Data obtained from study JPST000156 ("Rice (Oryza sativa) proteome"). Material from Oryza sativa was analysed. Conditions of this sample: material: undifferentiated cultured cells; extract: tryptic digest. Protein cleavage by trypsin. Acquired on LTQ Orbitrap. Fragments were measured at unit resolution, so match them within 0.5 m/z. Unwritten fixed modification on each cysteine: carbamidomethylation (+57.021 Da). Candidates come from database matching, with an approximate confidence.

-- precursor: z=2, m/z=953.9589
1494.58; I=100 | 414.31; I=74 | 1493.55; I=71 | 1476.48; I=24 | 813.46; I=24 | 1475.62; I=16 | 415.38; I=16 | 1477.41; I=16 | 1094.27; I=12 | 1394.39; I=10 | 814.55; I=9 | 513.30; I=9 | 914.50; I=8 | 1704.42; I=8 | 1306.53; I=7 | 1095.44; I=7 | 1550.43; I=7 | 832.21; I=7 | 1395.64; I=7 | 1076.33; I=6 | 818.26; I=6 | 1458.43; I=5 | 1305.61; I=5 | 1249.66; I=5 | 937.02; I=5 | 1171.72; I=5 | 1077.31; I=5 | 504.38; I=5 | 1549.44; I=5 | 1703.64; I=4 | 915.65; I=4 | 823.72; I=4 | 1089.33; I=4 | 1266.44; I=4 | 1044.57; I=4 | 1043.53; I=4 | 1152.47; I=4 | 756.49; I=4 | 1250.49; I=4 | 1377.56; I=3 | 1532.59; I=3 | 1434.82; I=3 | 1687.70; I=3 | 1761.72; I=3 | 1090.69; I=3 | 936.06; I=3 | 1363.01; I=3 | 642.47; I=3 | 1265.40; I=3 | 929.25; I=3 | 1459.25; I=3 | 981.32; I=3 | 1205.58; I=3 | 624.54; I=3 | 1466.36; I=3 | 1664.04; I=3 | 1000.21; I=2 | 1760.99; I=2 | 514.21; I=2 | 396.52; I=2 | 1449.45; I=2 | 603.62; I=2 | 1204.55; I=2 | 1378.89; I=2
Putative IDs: {"MLIDETDEFGNEVPLGK": "very strong, 99%"}
Modifications: none
Formula: C83H131N19O30S
Monoisotopic mass: 1905.9030 Da
Share of listed intensity explained: 57%
Cleavages seen: 9 of 16
Marked peaks: 414.31 (y4) | 415.38 (y4 M+1) | 513.30 (y5) | 514.21 (y5 M+1) | 642.47 (y6) | 756.49 (y7) | 813.46 (y8) | 814.55 (y8 M+1) | 818.26 (b7) | 929.25 (b8-H2O) | 1076.33 (b9-H2O) | 1077.31 (b9-H2O M+1) | 1094.27 (b9) | 1095.44 (b9 M+1) | 1204.55 (y11) | 1265.40 (b11) | 1305.61 (y12) | 1377.56 (b12-NH3) | 1394.39 (b12) | 1475.62 (b13-H2O) | 1476.48 (b13-NH3) | 1477.41 (b13-NH3 M+1) | 1493.55 (b13) | 1532.59 (y14-NH3) | 1703.64 (b15)